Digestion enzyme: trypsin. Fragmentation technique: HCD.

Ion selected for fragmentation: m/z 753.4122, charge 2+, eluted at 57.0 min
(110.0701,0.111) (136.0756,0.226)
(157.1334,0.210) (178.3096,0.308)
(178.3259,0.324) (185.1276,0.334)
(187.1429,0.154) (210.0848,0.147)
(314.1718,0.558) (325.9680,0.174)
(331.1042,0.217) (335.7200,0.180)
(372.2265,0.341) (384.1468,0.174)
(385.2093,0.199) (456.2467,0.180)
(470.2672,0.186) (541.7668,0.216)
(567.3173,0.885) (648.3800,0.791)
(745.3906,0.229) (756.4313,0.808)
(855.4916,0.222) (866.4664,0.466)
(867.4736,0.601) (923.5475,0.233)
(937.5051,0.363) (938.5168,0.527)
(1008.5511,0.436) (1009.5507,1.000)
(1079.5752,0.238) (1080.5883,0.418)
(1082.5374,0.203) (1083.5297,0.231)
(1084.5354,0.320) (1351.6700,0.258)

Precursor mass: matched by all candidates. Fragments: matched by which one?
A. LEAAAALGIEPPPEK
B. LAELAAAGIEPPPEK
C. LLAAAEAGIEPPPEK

Select B (LAELAAAGIEPPPEK). Compare the matched b and y ions: 6 for A, 8 for B and 4 for C.

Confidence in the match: very strong
Peak assignments:
ion	m/z
y5	567.32
b3	314.17
y8	866.47
y10	1008.55
y9	937.51
b2	185.13
y11	1079.58
a2	157.13
internal AELA	385.21
y4	470.27